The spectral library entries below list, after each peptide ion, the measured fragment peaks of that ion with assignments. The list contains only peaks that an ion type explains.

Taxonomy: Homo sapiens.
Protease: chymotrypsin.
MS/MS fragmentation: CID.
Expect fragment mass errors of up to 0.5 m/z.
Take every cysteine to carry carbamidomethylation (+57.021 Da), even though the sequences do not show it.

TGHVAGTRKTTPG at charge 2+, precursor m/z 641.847
274.2 7 "y3"; 296.2 23 "b3"; 367.2 11 "a4"; 395.3 20 "b4"; 466.3 18 "b5"; 494.3 7 "y10^2";
505.3 12 "b6-H2O"; 546.8 26 "b11-H2O^2"; 555.9 73 "b11^2"; 563.0 51 "y11^2"; 624.3 55 "b7"; 625.1 18 "b7 13C";
632.9 100 "precursor-H2O^2"; 817.5 36 "y8"; 818.5 11 "y8 13C"; 888.5 74 "y9"; 889.5 17 "y9 13C"; 908.6 12 "b9";
987.6 20 "y10"; 988.5 11 "y10 13C"; 1009.6 12 "b10"; 1092.6 10 "b11-H2O"; 1110.7 17 "b11"; 1111.6 10 "b11 13C"
ID confidence: 0.99